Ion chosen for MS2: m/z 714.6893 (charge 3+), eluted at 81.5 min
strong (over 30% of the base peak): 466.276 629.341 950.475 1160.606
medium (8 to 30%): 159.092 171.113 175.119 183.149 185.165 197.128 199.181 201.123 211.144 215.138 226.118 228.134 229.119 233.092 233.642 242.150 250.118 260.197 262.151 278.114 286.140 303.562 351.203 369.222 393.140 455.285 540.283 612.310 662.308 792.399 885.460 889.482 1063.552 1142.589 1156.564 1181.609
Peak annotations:
171.113: LG internal
175.119: y1
183.149: LP-CO internal
201.123: SL internal
211.144: LP internal
229.119: DL internal
233.642: y4 2+
250.118: a2
278.114: b2
369.222: y3
393.140: b3
466.276: y4
612.310: y5-NH3
629.341: y5
792.399: y6
950.475: y8
1063.552: y9
1142.589: y10-H2O
1160.606: y10
Assignment: NYDLEFSLPLGTYYPPPR
How sure: 99%
Runners-up: none found
Modifications: none; Calculated mass: 2141.0470 Da; Precursor mass error: -0.4 ppm; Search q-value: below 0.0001

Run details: The sample derives from Bos taurus. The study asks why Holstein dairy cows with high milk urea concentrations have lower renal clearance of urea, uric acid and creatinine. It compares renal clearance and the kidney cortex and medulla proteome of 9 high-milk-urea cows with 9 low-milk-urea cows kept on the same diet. Recorded for this sample: strain: German Holstein; material: kidney cortex and medulla; medium: total mixed ration, 15% crude protein. Enzyme: trypsin. Instrument = Q Exactive HF.